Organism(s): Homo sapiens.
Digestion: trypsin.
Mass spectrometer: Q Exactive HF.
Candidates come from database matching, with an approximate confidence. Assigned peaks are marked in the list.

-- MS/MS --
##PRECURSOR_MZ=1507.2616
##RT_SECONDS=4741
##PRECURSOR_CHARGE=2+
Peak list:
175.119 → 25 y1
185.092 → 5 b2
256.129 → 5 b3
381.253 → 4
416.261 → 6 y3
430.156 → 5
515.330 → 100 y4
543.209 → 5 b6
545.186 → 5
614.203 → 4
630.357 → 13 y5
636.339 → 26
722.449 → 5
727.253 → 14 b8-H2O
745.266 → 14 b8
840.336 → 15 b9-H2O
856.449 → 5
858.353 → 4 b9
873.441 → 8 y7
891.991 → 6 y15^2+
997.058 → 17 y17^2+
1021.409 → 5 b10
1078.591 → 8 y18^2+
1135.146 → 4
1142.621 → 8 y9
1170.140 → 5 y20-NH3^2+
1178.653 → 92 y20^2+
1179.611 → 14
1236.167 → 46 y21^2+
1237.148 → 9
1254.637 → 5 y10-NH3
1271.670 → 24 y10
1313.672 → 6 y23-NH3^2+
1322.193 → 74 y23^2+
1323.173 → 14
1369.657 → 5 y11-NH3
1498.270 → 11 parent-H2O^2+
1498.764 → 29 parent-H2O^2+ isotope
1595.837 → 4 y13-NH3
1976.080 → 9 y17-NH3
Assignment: (+42.01)-AAADGDDSLYPIAVLIDELRNEDVQLR
Match confidence: confident, 99%
Competing matches: -
Modifications: acetylation on the N-terminus
Elemental formula: C130H209N35O47
Theoretical neutral mass: 3012.5040 Da
Error: +1.5 ppm
Backbone bonds with an ion: 16 of 26
Source protein: Serine/threonine-protein phosphatase 2A 65 kDa regulatory subunit A alpha isoform (PPP2R1A, P30153)
Protein positions: 2-28
Taxon: Homo sapiens
Residues whose order the peaks leave open: A1-A2, G5-D6, P11-I12, A13-D17, L19-R20, N21-E22, Q25-L26